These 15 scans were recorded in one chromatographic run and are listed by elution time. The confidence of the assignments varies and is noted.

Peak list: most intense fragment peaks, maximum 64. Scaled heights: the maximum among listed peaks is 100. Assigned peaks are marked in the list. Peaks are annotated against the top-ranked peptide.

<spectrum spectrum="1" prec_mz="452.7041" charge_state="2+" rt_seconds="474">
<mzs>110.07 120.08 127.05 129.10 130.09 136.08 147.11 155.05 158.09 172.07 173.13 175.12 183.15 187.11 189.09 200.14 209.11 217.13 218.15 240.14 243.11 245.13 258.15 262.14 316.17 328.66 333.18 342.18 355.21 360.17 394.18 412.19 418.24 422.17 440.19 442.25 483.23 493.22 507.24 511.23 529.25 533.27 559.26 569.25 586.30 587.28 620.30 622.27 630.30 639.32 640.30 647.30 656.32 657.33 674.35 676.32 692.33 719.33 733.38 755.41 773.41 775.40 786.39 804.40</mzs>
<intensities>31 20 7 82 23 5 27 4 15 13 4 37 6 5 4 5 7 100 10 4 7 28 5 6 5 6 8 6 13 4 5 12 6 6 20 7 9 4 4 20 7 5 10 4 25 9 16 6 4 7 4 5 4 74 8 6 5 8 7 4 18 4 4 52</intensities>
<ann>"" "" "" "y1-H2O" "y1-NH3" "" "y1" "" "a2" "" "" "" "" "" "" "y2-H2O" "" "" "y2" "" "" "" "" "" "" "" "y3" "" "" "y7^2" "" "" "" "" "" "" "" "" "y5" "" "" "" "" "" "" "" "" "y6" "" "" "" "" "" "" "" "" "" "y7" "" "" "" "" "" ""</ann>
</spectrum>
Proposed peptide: NAPDSSDAK
Probability: 90%
Alternative assignments: none
Bond coverage: 6 of 8
Residues whose order the peaks leave open: N1-A2

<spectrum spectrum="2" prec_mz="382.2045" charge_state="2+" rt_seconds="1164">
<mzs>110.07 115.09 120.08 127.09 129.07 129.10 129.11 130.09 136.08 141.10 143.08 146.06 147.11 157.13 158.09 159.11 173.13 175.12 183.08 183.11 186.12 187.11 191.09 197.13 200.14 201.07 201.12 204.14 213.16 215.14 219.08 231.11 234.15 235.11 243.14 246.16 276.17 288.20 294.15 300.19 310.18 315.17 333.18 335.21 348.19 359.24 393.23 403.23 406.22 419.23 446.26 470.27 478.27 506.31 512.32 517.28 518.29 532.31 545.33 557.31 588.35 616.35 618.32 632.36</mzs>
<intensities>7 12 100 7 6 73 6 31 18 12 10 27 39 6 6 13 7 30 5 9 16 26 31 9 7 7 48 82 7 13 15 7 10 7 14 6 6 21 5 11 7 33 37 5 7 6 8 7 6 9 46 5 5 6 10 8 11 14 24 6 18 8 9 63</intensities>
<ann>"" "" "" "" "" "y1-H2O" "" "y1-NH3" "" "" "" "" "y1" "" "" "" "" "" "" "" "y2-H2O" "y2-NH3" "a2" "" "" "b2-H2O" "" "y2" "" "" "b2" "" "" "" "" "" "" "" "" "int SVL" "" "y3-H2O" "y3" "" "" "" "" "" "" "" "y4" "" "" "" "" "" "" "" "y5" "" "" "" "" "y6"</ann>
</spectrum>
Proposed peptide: MSVLEGK
Probability: 98%
Alternative assignments: none
Bond coverage: 6 of 6
Residues whose order the peaks leave open: none

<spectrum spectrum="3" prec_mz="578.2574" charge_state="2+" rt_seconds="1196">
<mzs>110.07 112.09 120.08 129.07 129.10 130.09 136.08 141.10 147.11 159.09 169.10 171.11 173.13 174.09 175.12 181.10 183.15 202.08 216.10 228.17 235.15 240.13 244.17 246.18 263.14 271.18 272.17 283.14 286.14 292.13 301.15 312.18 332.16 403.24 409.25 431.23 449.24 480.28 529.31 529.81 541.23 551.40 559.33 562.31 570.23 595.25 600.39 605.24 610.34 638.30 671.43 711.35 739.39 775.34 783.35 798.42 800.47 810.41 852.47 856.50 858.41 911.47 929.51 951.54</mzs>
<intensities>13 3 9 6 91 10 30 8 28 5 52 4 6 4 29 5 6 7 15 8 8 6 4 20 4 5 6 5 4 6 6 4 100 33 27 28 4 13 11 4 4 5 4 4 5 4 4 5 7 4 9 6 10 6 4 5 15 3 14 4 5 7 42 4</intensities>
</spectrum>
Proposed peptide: unknown

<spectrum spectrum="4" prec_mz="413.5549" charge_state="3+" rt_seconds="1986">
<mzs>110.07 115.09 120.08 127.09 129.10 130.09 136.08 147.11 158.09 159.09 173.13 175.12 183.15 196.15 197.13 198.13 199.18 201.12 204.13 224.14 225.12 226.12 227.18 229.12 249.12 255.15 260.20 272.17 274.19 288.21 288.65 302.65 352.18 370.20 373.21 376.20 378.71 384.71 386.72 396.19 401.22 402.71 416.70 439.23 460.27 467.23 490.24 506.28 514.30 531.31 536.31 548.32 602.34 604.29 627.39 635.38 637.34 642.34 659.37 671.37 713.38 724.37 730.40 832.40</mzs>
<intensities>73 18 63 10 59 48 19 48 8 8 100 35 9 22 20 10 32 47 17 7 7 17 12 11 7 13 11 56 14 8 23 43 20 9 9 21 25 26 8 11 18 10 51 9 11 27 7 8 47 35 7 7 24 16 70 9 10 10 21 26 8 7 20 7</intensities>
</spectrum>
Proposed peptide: unassigned

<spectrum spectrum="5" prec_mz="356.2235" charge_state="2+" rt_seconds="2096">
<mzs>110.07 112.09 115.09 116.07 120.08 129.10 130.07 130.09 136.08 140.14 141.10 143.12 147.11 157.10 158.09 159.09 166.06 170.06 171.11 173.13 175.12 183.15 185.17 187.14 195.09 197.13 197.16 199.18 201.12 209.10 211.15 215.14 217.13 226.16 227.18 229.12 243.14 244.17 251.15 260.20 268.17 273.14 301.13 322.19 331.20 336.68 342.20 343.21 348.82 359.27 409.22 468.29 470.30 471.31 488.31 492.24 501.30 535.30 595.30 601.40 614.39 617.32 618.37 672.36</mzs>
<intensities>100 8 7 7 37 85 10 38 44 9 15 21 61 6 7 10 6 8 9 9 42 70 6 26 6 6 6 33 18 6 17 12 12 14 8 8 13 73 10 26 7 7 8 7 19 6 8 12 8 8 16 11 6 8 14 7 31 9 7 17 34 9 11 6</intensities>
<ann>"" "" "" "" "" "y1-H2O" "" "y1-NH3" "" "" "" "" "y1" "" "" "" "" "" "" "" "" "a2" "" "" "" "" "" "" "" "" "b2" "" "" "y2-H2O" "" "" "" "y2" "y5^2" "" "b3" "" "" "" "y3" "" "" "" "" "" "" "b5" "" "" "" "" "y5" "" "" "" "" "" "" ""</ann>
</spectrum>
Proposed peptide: LPGLSPK
Probability: 20%
Alternative assignments: PISAVPK (20%)
The evidence is split between these peptides.

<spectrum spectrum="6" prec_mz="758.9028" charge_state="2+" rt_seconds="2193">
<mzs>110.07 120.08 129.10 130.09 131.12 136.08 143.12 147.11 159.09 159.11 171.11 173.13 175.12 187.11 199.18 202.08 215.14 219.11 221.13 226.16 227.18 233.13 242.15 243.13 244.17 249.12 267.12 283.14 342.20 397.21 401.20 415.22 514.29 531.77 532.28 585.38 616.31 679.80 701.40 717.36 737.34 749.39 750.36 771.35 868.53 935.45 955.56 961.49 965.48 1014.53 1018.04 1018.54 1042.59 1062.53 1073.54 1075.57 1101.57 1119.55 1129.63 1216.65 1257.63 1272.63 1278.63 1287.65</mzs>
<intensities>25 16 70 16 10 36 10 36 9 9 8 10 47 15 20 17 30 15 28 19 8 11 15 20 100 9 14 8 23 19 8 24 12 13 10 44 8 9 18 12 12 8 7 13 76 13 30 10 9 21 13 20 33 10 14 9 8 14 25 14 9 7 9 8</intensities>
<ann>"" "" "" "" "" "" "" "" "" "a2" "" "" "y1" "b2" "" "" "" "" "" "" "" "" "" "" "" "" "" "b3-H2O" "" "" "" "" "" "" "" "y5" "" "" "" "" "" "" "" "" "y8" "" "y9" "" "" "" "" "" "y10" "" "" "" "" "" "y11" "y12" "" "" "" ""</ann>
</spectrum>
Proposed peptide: VSNSSSSPSVPSLIR
Probability: 99%
Alternative assignments: none
Bond coverage: 8 of 14
Residues whose order the peaks leave open: V1-S2, P8-V10, P11-I14
Likely also present: LEGNSPTVTWADPK, 2+, precursor 757.88. Ions: y1 147.11, b2 243.13, y2 244.17, y5 616.31, y6 717.36, y9 1014.53, y10 1101.57, y12 1272.63

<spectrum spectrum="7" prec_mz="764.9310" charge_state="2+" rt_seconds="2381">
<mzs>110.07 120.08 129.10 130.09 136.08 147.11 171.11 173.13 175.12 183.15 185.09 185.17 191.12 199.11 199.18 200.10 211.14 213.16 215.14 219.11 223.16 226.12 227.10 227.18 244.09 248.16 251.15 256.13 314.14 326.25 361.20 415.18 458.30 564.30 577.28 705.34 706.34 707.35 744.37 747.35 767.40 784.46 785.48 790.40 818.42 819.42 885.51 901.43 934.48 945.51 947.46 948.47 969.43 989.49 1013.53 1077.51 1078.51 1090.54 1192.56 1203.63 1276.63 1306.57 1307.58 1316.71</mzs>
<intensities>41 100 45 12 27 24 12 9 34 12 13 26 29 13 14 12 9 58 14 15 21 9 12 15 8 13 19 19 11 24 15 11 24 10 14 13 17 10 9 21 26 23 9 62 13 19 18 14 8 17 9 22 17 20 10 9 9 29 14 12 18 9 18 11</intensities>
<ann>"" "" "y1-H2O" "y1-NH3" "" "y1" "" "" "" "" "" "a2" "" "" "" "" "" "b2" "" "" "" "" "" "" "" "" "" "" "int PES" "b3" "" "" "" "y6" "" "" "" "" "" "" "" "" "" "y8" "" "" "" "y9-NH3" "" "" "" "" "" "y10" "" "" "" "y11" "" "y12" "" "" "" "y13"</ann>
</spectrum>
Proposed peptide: VLLLTAQPESGSSVK
Probability: 99%
Alternative assignments: none
Bond coverage: 7 of 14
Residues whose order the peaks leave open: V1-L2, A6-Q7, P8-E9, S10-V14

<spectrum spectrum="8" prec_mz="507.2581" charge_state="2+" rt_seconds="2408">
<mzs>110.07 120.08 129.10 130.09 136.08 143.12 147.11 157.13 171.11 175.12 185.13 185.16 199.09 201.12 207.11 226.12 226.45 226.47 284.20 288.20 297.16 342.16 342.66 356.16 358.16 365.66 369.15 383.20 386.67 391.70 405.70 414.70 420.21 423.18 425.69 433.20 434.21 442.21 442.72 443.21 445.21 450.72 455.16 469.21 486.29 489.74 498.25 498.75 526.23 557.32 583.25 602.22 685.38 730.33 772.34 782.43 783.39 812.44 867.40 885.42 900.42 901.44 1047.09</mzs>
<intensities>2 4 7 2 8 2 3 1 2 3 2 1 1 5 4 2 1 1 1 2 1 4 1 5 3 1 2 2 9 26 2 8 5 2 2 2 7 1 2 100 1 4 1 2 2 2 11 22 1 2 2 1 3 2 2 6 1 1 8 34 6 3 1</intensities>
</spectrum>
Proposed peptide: unassigned

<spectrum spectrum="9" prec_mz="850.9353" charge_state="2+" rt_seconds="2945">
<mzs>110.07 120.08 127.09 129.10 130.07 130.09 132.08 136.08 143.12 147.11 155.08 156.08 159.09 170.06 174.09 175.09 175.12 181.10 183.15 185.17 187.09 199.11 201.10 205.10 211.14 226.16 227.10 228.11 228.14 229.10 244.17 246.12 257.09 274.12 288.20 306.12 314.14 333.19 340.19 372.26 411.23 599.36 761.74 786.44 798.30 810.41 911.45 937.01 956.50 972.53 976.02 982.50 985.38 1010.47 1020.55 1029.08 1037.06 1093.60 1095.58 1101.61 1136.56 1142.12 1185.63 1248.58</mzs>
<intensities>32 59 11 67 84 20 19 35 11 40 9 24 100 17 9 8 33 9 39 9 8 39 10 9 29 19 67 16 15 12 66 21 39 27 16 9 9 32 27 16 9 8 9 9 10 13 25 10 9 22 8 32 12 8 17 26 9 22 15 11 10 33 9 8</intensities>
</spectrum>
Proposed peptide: not identified

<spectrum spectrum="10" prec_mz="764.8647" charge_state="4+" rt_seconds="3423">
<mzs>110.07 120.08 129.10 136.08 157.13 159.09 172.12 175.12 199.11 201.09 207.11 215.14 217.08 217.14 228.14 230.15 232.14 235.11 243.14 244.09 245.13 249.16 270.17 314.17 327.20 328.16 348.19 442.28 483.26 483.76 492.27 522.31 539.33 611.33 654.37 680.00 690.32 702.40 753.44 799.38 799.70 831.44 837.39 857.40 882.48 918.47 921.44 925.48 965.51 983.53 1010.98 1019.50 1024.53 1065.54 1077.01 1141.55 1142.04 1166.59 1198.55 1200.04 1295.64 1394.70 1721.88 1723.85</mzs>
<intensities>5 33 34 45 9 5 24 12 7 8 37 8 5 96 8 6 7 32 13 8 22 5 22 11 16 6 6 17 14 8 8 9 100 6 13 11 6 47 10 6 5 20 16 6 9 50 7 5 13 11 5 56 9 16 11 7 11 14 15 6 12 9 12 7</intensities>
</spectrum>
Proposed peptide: unknown
Some peaks fit a peptide that may have been co-isolated: MIPTKPMVVETFSEYPPLGR, 3+, precursor 764.73. Ions: y1 175.12, y2 232.14, b2 245.13, y5 539.33, y6 702.40, y7 831.44, y8 918.47, y9 1065.54, y10 1166.59, y12 1394.70

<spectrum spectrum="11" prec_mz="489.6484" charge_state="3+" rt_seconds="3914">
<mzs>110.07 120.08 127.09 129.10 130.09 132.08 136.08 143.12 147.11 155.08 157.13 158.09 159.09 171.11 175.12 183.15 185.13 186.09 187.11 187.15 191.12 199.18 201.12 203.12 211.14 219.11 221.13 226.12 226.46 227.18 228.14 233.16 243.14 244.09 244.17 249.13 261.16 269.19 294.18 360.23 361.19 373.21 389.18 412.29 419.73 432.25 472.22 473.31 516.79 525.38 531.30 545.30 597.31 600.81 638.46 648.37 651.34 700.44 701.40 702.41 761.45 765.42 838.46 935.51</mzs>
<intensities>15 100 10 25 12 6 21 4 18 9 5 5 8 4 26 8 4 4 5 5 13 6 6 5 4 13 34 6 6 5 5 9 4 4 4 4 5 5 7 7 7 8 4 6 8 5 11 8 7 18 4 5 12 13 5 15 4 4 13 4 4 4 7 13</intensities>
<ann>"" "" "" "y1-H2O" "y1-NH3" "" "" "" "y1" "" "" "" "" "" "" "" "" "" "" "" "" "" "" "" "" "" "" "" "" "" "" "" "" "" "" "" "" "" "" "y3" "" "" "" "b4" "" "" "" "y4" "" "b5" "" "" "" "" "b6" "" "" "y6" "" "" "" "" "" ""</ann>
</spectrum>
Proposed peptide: KLVAILENLLNVK
Probability: 90%
Alternative assignments: none
Bond coverage: 7 of 12
Residues whose order the peaks leave open: K1-A4, N8-L9, N11-V12

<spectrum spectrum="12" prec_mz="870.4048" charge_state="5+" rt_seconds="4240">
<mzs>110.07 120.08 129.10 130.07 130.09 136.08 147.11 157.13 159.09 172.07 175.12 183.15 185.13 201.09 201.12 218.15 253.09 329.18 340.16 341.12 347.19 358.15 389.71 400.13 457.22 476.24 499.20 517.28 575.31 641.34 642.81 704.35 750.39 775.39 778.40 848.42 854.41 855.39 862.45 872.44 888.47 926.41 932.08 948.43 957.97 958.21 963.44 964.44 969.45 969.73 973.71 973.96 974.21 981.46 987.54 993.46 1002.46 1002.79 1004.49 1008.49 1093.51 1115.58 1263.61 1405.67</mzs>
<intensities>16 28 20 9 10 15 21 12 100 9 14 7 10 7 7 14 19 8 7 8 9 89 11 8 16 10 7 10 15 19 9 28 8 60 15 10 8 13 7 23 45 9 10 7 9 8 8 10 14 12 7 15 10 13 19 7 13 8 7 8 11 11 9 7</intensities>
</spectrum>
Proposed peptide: no reliable match

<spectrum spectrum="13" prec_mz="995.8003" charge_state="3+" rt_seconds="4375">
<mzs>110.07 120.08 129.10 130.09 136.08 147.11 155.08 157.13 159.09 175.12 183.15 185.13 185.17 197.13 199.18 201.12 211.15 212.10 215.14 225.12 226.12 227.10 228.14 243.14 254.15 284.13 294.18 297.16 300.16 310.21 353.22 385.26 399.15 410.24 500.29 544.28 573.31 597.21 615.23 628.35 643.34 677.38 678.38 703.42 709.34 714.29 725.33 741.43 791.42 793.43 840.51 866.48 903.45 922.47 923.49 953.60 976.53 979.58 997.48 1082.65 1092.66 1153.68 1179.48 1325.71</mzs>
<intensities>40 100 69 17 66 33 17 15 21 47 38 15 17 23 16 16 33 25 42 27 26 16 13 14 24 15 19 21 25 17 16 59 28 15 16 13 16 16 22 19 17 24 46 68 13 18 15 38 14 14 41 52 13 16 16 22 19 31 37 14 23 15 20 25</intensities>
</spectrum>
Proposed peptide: unidentified

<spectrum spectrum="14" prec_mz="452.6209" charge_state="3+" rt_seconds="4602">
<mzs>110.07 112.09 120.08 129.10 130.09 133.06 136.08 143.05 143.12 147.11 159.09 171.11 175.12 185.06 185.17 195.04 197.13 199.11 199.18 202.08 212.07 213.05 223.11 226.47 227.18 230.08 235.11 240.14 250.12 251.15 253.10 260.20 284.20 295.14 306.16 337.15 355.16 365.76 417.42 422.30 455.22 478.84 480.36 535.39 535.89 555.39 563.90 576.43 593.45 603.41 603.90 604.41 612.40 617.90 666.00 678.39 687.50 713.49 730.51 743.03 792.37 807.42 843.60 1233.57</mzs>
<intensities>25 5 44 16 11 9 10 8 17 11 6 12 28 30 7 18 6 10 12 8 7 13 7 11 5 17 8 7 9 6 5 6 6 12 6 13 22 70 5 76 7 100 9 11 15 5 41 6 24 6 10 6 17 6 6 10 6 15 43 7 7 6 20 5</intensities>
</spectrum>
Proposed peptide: no reliable match

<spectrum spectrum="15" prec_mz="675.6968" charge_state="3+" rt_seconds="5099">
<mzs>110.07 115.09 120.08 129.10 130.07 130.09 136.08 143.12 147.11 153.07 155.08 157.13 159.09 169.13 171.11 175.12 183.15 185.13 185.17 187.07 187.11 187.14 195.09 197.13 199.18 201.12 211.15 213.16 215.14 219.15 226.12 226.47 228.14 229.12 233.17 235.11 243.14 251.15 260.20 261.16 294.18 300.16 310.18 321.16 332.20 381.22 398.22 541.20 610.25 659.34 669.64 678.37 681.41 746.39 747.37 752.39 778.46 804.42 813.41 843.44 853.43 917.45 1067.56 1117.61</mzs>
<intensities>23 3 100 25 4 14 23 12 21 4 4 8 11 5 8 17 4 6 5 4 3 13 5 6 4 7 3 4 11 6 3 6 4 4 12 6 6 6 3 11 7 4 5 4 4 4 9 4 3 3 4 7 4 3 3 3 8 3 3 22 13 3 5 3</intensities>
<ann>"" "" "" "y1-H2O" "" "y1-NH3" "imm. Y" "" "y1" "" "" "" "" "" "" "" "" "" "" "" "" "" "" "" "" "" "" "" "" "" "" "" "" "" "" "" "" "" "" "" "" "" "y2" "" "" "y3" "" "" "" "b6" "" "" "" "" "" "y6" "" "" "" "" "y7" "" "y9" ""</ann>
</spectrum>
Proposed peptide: YGPVLESVITITEELAYK
Probability: 90%
Alternative assignments: none
Bond coverage: 7 of 17
Residues whose order the peaks leave open: Y1-E6, S7-I9, T10-I11, E13-L15

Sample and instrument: Proteolysis was carried out with trypsin. Fragmentation method: HCD.